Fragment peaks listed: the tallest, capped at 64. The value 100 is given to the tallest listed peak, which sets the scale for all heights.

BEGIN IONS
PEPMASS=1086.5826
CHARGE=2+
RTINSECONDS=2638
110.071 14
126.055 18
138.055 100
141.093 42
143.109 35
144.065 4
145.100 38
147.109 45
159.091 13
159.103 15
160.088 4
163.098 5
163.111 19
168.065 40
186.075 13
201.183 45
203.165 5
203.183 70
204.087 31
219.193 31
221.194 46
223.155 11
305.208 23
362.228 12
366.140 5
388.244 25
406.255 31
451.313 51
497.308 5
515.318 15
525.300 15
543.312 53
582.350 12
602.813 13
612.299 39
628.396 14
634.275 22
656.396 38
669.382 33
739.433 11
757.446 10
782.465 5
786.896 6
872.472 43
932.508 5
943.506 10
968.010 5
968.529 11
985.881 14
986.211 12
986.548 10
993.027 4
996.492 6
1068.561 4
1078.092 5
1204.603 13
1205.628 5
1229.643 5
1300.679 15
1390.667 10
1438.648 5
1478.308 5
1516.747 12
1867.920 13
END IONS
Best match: [+304.2054]-THITN[+0.9840]AFNWLSMK[+304.2054]
ID confidence: 99%
Mods: an iTRAQ 8-plex tag on the N-terminus, deamidation on N5 and an iTRAQ 8-plex tag on K13
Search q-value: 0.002
Neutral mass: 2171.151 Da
Ion assignments:
  110.071 immonium H
  159.091 immonium W
  305.208 tag ion
  406.255 b1
  451.313 y1
  515.318 a2
  525.300 b2-H2O
  543.312 b2
  582.350 y2
  602.813 b8^2
  628.396 a3
  656.396 b3
  669.382 y3
  739.433 b4-H2O
  757.446 b4
  782.465 y4
  786.896 b11-H2O^2
  872.472 b5
  943.506 b6
  968.529 y5
  1204.603 b8
  1229.643 y7
  1300.679 y8
  1390.667 b9
  1516.747 y10

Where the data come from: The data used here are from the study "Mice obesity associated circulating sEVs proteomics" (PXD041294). The study asks how obesity changes the protein cargo of circulating small extracellular vesicles (sEVs) and how this affects breast cancer. Plasma sEVs from C57BL/6 mice fed a high fat diet or a matched control diet (4 female and 4 male each) were profiled by iTRAQ 8-plex quantitative proteomics, with all groups pooled into one labelled mixture. Plasma/serum diluted in PBS, differential centrifugation, ultracentrifugation at 160,000 x g with 0.22 µm filtration to isolate sEVs; trypsin digestion, iTRAQ 8-plex labelling, two-dimensional LC, Q Exactive Orbitrap DDA top 20. The sample: organism: Mus musculus; strain: C57BL/6; material: circulating small extracellular vesicles from blood; extract: ultracentrifugation-purified small extracellular vesicles, tryptic peptides; diet: control diet and high fat diet samples mixed (iTRAQ). Peptides were generated by digestion with trypsin. MS used: Q Exactive.